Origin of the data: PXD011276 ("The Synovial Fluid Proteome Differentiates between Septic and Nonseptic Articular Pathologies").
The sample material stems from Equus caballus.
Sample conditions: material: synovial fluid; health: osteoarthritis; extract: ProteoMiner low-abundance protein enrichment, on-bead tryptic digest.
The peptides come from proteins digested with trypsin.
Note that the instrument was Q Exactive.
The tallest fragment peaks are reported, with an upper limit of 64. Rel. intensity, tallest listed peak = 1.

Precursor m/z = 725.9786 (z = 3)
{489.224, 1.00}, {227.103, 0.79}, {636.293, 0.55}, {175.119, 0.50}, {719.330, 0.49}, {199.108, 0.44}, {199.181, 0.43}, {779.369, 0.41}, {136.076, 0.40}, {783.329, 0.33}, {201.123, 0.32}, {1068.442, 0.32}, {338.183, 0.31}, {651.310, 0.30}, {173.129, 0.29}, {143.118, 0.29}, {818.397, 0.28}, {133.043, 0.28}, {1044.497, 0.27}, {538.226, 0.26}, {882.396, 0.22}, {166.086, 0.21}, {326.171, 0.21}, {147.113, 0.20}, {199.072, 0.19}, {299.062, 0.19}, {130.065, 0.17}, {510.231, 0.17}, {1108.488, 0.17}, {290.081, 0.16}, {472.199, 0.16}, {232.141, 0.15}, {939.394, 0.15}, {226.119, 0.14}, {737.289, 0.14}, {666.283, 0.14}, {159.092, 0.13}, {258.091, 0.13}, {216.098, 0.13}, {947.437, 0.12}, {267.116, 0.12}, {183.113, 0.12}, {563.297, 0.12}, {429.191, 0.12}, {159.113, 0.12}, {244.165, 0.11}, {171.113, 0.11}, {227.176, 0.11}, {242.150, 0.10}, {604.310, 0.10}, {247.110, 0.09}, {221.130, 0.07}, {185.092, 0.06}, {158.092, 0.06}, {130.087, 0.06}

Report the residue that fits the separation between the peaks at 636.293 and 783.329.
The spacing comes out at 147.036. That corresponds to methionine (M) with oxidation, residue mass 147.035.

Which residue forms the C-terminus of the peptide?
Arginine, written R.

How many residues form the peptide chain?
Number of residues: 18.

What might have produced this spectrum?
LGDDHLQC[+57.0215]EPEVM[+15.9949]FPC[+57.0215]GR
Estimated confidence: 99%
Could also be: none close

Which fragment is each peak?
175.119 = y1, 232.141 = y2, 489.224 = y4, 636.293 = y5, 783.329 = y6, 882.396 = y7, 1108.488 = y9, 171.113 = b2, 538.226 = b5, 651.310 = b6, 779.369 = b7, 939.394 = b8, 1068.442 = b9, 158.092 = y1-17, 472.199 = y4-17, 719.330 = y6-64, 818.397 = y7-64, 947.437 = y8-64, 1044.497 = y9-64, 143.118 = a2, 510.231 = a5, 326.171 = int PEV, 133.043 = immonium C(cam)

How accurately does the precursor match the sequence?
The mass error is -2.0 ppm, as the calculated m/z is 725.9801.

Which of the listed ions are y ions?
y1, y2, y4, y5, y6, y7 and y9.

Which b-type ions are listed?
b2, b5, b6, b7, b8 and b9.